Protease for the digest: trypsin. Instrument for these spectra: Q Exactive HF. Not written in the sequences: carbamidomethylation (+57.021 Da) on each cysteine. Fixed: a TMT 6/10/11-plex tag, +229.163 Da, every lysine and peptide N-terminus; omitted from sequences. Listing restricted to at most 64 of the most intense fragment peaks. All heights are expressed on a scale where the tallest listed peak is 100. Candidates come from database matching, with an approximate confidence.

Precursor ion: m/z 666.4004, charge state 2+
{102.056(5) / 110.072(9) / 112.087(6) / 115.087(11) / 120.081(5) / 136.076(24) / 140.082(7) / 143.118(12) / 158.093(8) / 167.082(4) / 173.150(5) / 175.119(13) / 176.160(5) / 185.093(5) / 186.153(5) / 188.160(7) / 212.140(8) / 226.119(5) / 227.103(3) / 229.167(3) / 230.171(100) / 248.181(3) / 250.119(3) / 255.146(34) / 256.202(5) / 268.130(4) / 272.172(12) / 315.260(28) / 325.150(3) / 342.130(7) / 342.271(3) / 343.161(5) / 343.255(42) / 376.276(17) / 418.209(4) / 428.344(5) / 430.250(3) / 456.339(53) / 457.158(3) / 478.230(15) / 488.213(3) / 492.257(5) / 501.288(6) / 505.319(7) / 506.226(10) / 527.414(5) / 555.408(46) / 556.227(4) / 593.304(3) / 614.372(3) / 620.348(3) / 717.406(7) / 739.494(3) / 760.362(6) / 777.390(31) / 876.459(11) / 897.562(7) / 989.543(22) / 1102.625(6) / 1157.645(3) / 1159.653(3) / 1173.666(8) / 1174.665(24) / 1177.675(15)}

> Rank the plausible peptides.
ILVPSTGYPR - near certain

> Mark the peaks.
[(175.119, "y1"), (272.172, "y2"), (492.257, "y4"), (593.304, "y5"), (777.390, "y7"), (876.459, "y8"), (989.543, "y9"), (343.255, "b1"), (456.339, "b2"), (555.408, "b3"), (739.494, "b5"), (897.562, "b7"), (158.093, "y1-NH3"), (255.146, "y2-NH3"), (418.209, "y3-NH3"), (760.362, "y7-NH3"), (315.260, "a1"), (428.344, "a2"), (527.414, "a3"), (167.082, "internal PS-H2O"), (185.093, "internal PS"), (343.161, "internal PSTG"), (506.226, "internal PSTGY"), (112.087, "R-NH3 immonium"), (136.076, "Y immonium"), (230.171, "intact tag")]

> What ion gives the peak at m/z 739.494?
The peak at m/z 739.494 is assigned to b5, which represents the first 5 residues (ILVPS), charge 1+.

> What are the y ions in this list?
y1, y2, y4, y5, y7, y8 and y9.

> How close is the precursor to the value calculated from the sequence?
The calculated m/z comes out at 666.3979, for an error of +3.8 ppm.